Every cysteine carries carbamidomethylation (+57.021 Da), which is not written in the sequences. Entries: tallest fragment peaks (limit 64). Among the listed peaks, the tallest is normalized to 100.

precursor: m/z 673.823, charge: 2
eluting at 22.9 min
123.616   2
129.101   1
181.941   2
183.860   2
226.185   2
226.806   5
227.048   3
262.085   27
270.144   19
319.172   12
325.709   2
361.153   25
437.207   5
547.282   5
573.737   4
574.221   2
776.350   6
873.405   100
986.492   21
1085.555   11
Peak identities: 319.172 y_3 +GSR | 547.282 y_5 +ID | 776.350 y_8 +GGD | 873.405 y_9 +P | 437.207 y_9^2+ | 986.492 y_10 +L | 1085.555 y_11 +V | 262.085 b_2 +TC | 361.153 b_3 +V
Candidate peptides: {"TCVLPGGDIDGSR": "99%"}
Modified residues: only the fixed ones; Molecular formula: C54H91N17O21S; Theoretical neutral mass: 1345.6296 Da; Backbone bonds with an ion: 6 of 12; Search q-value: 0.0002; Order not shown by the fragments: T1-C2, G6-D8, I9-D10, G11-R13

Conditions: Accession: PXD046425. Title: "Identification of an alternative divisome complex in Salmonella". In terms of species, the sample is from Salmonella enterica subsp. enterica serovar Typhimurium str. SL1344. Sample conditions: strain: SL1344; material: membrane protein pull-down; genotype: deletion of PBP3SAL; medium: LB pH 4.6; time: mid-exponential phase; extract: NP-40 solubilised membrane proteins. Digest: trypsin. Which instrument? Orbitrap Exploris 240.